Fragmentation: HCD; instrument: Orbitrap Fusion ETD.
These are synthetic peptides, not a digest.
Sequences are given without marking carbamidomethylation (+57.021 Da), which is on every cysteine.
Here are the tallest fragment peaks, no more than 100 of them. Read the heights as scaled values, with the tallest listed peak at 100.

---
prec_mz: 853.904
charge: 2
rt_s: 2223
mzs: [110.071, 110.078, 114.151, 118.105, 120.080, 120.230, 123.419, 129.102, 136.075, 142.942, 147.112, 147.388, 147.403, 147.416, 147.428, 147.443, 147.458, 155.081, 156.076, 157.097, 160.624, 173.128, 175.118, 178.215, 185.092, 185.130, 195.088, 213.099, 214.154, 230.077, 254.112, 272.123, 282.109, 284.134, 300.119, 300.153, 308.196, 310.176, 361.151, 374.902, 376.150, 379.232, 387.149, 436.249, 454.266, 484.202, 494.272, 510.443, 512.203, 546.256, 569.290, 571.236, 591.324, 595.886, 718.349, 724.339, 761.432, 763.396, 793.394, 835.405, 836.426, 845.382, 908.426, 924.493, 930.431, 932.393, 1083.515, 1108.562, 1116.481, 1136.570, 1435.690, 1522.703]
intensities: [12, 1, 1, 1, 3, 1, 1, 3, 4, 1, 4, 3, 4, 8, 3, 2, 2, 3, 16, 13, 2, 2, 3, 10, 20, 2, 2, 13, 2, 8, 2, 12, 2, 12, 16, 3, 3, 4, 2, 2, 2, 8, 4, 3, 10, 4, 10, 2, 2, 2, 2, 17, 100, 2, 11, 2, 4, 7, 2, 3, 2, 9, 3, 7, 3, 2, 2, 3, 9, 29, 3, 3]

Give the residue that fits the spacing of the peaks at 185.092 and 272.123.
The interval measures 87.031 and matches serine (S), residue mass 87.032.

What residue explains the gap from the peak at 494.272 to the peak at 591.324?
Peak-to-peak difference 97.052; matches proline (P), residue mass 97.053.

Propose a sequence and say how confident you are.
1. SPSPSDPDYGLPPLAGH - 99%

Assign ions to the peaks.
  110.071 immonium H
  136.075 immonium Y
  156.076 y(1)
  157.097 a(2)
  185.092 b(2)
  185.130 internal LA
  195.088 y(2)-18
  213.099 y(2)
  254.112 b(3)-18
  272.123 b(3)
  282.109 internal PSD-18
  284.134 y(3)
  300.119 internal PSD
  308.196 internal LPP
  376.150 internal PDY
  379.232 internal PPLA
  387.149 internal SPSD
  436.249 internal PPLAG
  484.202 internal PSPSD
  494.272 y(5)
  512.203 internal PSDPD
  546.256 internal PDYGL
  571.236 b(6)
  591.324 y(6)
  718.349 y(14)(2+)
  761.432 y(8)
  845.382 precursor-17(2+)
  924.493 y(9)
  1116.481 b(11)
  1136.570 y(11)
  1435.690 y(14)
  1522.703 y(15)

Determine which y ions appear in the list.
y1, y2, y3, y5, y6, y8, y9, y11, y14 and y15.